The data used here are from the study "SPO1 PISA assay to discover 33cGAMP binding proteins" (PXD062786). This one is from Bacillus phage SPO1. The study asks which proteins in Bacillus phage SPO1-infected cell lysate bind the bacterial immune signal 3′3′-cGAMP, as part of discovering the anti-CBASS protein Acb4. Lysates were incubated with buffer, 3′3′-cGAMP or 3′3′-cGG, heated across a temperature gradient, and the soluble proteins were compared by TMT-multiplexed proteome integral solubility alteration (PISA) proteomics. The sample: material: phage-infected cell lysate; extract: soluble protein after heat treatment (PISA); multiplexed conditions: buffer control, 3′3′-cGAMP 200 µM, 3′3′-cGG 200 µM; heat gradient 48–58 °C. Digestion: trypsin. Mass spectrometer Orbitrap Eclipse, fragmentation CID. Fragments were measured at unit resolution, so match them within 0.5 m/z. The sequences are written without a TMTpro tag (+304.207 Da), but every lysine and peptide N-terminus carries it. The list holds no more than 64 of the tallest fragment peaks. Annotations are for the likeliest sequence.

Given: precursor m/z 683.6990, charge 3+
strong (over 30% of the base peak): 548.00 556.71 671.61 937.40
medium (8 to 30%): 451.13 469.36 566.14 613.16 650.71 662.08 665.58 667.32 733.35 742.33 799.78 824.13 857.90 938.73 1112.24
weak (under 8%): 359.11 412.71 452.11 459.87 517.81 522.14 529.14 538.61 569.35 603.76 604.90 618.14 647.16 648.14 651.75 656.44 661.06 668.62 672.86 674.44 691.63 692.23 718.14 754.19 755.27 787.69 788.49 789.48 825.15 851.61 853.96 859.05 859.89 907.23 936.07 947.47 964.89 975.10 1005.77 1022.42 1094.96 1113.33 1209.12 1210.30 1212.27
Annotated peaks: 451.13 [y1], 566.14 [y2], 667.32 [y3], 754.19 [y4], 1112.24 [y7], 556.71 [y7(2+)], 613.16 [y8(2+)], 548.00 [b2], 661.06 [b3], 824.13 [b4], 937.40 [b5], 469.36 [b5(2+)], 648.14 [b8(2+)], 691.63 [b9(2+)], 799.78 [b11(2+)], 733.35 [b10-H2O(2+)], 742.33 [b10(2+) or y10-H2O(2+)], 452.11 [y1 iso1], 825.15 [b4 iso1], 1113.33 [y7 iso1]
Proposed peptide: NELYLPM[Oxidation]NSTDK
Estimated confidence: high, 99%
Modified residues: oxidation on M7; Precursor error: +0.3 ppm; Bonds covered: 8 of 11; Stretches of unproven order: N1-E2, P6-N8